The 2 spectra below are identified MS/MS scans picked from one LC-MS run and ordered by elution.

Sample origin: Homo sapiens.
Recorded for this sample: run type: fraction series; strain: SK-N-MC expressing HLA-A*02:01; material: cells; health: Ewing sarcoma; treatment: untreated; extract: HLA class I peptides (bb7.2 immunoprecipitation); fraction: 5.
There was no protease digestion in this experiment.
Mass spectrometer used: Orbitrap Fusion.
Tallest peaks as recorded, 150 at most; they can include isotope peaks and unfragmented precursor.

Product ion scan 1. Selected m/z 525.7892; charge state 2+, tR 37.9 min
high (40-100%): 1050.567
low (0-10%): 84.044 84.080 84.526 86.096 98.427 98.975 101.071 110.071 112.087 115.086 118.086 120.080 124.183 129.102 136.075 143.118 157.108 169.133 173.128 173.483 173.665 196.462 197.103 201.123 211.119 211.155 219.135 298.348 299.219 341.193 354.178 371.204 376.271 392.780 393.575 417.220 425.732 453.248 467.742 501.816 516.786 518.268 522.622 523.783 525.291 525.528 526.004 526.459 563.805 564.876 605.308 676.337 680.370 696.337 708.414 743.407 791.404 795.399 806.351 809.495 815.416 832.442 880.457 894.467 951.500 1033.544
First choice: RVDFSARTV
Confidence: 0.90
Other possibilities: -
PTMs: none; Chemical formula: C45H75N15O14; Mass error: +2.0 ppm; Intensity explained: 75%; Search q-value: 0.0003; Precursor neutral mass: 1049.564 Da
Fragment assignments:
* 1050.567 = parent
* 371.204 = b3
* 832.442 = b7
* 680.370 = y6
* 605.308 = b5
* 815.416 = b7-NH3
* 795.399 = y7
* 112.087 = imm(R-NH3)
* 516.786 = parent-H2O^2
* 676.337 = b6
* 219.135 = y2
* 354.178 = b3-NH3
* 120.080 = imm(F)
* 894.467 = y8
* 118.086 = y1
* 518.268 = b4
* 201.123 = y2-H2O

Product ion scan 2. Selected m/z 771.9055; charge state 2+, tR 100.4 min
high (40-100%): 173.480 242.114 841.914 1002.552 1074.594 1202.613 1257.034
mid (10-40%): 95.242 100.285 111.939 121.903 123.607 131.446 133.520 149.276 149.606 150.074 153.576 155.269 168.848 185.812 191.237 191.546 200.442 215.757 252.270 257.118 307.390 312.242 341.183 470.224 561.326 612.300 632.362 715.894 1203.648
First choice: [+42.0106]-AAGVEAAAEVAATEIK
Confidence: 0.90
Other possibilities: -
PTMs: acetylation on the N-terminus; Chemical formula: C66H111N17O25; Mass error: +1.8 ppm; Intensity explained: 25%; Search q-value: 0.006; Precursor neutral mass: 1541.796 Da
Fragment assignments:
* 242.114 = b3
* 1002.552 = y10
* 612.300 = b7
* 632.362 = y6
* 341.183 = b4
* 470.224 = b5
* 561.326 = y5